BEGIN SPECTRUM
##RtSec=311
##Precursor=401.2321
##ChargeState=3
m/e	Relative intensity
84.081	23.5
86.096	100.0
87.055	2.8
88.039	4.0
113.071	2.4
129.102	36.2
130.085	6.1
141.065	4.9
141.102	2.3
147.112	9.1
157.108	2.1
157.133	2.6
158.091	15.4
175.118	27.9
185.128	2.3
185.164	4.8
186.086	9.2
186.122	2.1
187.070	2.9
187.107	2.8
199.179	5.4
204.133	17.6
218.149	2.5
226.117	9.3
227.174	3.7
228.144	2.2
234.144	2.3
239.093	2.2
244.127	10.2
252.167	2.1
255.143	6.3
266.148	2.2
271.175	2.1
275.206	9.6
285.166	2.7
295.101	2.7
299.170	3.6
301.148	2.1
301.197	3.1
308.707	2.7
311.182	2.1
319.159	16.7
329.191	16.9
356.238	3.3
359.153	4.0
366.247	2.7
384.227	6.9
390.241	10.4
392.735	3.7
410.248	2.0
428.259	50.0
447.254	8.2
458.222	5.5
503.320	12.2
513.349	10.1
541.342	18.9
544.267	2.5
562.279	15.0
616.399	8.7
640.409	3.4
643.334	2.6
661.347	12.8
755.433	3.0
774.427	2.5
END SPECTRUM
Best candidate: RATVIVDKN[+0.9840]GK - 99%
Mods: deamidation on N9
Formula: C51H92N16O17
Intensity explained: 68%
Bonds covered: 9 of 10
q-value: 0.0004
Peak labels: 147.112 (y1) | 204.133 (y2) | 319.159 (y3) | 447.254 (y4) | 562.279 (y5) | 661.347 (y6) | 774.427 (y7) | 228.144 (b2) | 329.191 (b3) | 428.259 (b4) | 541.342 (b5) | 271.175 (b5 2+) | 640.409 (b6) | 755.433 (b7) | 129.102 (y1-H2O) | 130.085 (y1-NH3) | 186.122 (y2-H2O) | 187.107 (y2-NH3) | 301.148 (y3-H2O) | 544.267 (y5-H2O) | 643.334 (y6-H2O) | 311.182 (b3-H2O) | 410.248 (b4-H2O) | 301.197 (a3) | 513.349 (a5) | 244.127 (int DK) | 359.153 (int DKN[+0.9840]) | 458.222 (int VDKN[+0.9840]) | 84.081 (Imm-K-NH3) | 86.096 (Imm-L/I) | 88.039 (Imm-D)

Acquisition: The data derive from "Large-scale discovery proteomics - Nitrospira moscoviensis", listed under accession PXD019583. Organism of origin: Nitrospira moscoviensis. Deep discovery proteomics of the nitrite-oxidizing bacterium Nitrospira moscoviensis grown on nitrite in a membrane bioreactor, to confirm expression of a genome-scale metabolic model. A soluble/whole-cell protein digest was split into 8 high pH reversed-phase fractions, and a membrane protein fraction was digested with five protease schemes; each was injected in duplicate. The sample: run type: fraction series; strain: M-1; genome: NZ_CP011801.1; material: cells; medium: NOB mineral salts medium with nitrite; setting: membrane bioreactor, steady state; extract: soluble protein fraction, high pH reversed-phase fractionated; fraction: high pH fraction 2. Protease for the digest: trypsin. These spectra were measured on Q Exactive.